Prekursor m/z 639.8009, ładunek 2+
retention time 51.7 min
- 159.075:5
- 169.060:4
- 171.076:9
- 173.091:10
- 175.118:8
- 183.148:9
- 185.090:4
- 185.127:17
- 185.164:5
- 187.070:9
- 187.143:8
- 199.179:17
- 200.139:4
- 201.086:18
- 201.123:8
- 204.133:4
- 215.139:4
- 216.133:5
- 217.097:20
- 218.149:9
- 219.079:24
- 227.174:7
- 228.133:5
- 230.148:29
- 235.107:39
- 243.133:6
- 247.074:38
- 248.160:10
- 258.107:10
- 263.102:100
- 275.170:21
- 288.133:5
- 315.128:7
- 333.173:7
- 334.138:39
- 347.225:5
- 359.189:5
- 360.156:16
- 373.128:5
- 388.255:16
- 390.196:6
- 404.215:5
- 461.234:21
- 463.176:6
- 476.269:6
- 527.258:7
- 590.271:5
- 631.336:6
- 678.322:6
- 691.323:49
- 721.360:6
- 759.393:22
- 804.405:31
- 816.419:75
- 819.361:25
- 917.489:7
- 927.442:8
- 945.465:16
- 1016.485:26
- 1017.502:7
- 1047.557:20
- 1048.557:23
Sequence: FDAEGGAENIGAK
Certainty: near certain
Precursor error: -1.2 ppm
Explained intensity: 48%
Backbone bonds with an ion: 8 of 12
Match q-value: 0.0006
Order taken from the database: F1-D2, G6-A7, E8-N9, A12-K13
Assignments:
mz,ion
159.075,int(DA-CO)
173.091,int(AE-CO)
187.070,int(DA)
200.139,y2-H2O
201.086,int(AE)
201.123,y2-NH3
218.149,y2
228.133,int(NI)
235.107,a2
258.107,int(AEG)
263.102,b2
275.170,y3
315.128,int(AEN)
334.138,b3
388.255,y4
463.176,b4
631.336,y6
759.393,y8
816.419,y9
927.442,y10-H2O
945.465,y10
1016.485,y11

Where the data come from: Enzyme used for proteolysis: trypsin. The instrument was Q Exactive.